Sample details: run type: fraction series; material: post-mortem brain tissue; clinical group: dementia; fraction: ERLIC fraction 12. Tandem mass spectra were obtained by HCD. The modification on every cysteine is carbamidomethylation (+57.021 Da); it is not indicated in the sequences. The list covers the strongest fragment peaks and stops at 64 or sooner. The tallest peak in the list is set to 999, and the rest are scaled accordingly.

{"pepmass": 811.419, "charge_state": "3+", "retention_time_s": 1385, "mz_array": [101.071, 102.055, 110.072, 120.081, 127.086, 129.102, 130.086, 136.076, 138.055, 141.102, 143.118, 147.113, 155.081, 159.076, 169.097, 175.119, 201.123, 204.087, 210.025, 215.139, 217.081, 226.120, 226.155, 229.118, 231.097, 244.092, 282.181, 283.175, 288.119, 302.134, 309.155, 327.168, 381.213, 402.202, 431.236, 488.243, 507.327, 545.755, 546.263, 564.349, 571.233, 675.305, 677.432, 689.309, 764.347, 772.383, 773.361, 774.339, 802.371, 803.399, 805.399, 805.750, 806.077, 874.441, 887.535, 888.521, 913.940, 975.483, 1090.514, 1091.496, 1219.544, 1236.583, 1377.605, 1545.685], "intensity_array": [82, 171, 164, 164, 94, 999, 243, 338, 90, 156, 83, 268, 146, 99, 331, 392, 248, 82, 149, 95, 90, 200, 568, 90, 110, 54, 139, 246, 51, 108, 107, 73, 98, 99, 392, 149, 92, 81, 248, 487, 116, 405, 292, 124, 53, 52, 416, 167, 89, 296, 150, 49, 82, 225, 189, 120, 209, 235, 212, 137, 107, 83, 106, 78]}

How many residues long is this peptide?
It contains 24 residues.

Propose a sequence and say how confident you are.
{"[Gln->pyro-Glu]-QVLGPKPALPAGTEDTAKEDAANR": 0.99}

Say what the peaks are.
y15^2 773.36; y6 675.31; y4 431.24; y1 175.12; y7 803.40; y5 546.26; internal GPK 283.18; y9 975.48; y8 874.44; y10 1090.51; y18^2 913.94; internal PAG 226.12; b9 887.54; Imm-E 102.06; y9^2 488.24; internal PAL 282.18; y13^2 689.31; internal PAGTED 571.23; y11 1219.54; y13 1377.61; y7^2 402.20; b4 381.21; internal PKPAL 507.33; Imm-Q 101.07; y10^2 545.76; internal PAGT 327.17; y15-H2O^2 764.35; internal GTE 288.12; precursor-NH3^3 805.75

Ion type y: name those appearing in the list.
y1, y4, y5, y6, y7, y8, y9, y10, y11, y13, y15 and y18.

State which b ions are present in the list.
b4 and b9.